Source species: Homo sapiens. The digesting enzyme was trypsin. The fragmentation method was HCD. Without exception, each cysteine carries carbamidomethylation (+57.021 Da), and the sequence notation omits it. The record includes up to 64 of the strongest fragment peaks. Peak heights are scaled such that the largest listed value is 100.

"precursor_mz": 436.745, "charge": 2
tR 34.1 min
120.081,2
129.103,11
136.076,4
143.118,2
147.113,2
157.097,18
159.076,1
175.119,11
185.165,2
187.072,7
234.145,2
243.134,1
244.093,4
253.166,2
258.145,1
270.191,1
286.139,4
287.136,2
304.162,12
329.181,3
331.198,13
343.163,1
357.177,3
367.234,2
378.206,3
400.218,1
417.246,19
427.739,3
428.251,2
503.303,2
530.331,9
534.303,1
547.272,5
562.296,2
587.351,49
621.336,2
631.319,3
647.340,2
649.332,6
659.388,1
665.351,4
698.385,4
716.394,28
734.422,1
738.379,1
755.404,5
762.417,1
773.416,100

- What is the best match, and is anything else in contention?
  1. VGQ(deam)GLIER [near certain]

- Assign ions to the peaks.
  - 129.103: a2
- 157.097: b2
- 159.076: GQ(deam)-CO internal
- 175.119: y1
- 187.072: GQ(deam) internal
- 243.134: IE internal
- 244.093: GQ(deam)G internal
- 258.145: a3
- 286.139: b3
- 287.136: y2-NH3
- 304.162: y2
- 343.163: b4
- 357.177: GQ(deam)GL internal
- 378.206: y7-H2O^2+
- 400.218: y3-NH3
- 417.246: y3
- 427.739: parent-H2O^2+
- 530.331: y4
- 587.351: y5
- 716.394: y6
- 755.404: y7-H2O
- 773.416: y7

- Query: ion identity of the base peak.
  m/z: 773.416 | Ion: y7 | Description: the last 7 residues (GQGLIER), charge 1+

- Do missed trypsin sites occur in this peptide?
  None were missed.

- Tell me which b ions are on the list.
  b2, b3 and b4.

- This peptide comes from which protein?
  Trafficking protein particle complex subunit 6B (TRAPPC6B, Q86SZ2), residues 43 to 50.